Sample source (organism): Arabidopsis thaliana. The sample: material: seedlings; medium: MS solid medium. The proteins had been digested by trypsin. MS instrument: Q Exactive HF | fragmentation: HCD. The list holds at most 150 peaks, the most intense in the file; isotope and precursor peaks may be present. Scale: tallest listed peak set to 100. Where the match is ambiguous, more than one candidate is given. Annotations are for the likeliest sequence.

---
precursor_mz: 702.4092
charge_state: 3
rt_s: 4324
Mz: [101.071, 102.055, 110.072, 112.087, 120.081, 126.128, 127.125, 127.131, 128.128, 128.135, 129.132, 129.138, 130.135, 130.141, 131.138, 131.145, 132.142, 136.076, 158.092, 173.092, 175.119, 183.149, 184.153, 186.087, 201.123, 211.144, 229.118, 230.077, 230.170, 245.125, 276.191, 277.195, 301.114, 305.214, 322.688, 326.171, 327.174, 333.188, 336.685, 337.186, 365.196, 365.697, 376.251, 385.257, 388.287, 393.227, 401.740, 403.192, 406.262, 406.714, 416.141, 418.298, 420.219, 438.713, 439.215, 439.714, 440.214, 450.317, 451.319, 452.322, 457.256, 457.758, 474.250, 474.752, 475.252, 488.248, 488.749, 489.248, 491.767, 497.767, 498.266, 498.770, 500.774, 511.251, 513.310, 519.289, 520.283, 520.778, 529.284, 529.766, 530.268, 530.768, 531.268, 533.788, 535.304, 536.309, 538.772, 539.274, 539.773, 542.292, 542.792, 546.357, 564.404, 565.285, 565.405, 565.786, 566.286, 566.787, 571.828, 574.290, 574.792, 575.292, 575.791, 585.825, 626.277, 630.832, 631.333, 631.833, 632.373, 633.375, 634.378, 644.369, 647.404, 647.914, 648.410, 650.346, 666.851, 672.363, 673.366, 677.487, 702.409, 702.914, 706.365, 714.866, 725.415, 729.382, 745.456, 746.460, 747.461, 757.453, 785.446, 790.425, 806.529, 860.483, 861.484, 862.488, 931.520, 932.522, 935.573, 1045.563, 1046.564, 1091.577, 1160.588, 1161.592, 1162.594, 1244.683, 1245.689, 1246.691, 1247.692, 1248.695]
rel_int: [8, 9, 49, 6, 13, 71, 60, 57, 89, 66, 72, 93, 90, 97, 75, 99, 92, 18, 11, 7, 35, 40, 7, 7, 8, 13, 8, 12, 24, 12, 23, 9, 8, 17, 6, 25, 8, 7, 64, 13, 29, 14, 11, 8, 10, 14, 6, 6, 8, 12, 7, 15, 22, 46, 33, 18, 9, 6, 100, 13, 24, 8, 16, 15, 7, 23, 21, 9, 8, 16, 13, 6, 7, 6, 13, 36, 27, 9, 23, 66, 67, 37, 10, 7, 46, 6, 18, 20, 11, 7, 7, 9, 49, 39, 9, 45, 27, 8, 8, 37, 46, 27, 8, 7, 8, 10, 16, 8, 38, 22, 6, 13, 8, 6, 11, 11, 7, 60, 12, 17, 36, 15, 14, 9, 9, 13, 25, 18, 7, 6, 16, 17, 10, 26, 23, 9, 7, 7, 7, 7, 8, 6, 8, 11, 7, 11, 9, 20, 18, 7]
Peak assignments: 451.319 (y1); 564.404 (y2); 677.487 (y3); 806.529 (y4); 935.573 (y5); 406.262 (b1); 535.304 (b2); 672.363 (b3); 336.685 (b3++); 785.446 (b4); 393.227 (b4++); 457.256 (b5++); 500.774 (b6++); 529.284 (b7++); 585.825 (b8++); 650.346 (b9++); 714.866 (b10++); 491.767 (b6-H2O++); 520.283 (b7-H2O++); 644.369 (a3); 757.453 (a4); 702.409 (p+++); 101.071 (imm. Q); 102.055 (imm. E); 110.072 (imm. H); 305.214 (cleaved tag); 126.128 (tag reporter); 127.125 (tag reporter); 127.131 (tag reporter); 128.128 (tag reporter); 128.135 (tag reporter); 129.132 (tag reporter); 129.138 (tag reporter); 130.135 (tag reporter); 130.141 (tag reporter); 131.138 (tag reporter); 131.145 (tag reporter); 132.142 (tag reporter); 337.186 (b3++ M+1); 452.322 (y1 M+1); 457.758 (b5++ M+1); 536.309 (b2 M+1); 565.405 (y2 M+1); 673.366 (b3 M+1)
Likeliest peptide: [TMTpro]-TEHIQSGLEELIK[TMTpro] (very strong)
Modified residues: a TMTpro tag on the N-terminus and a TMTpro tag on K13; Error: +1.5 ppm; Matched intensity: 50%; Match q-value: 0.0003; Observed mass: 2104.206 Da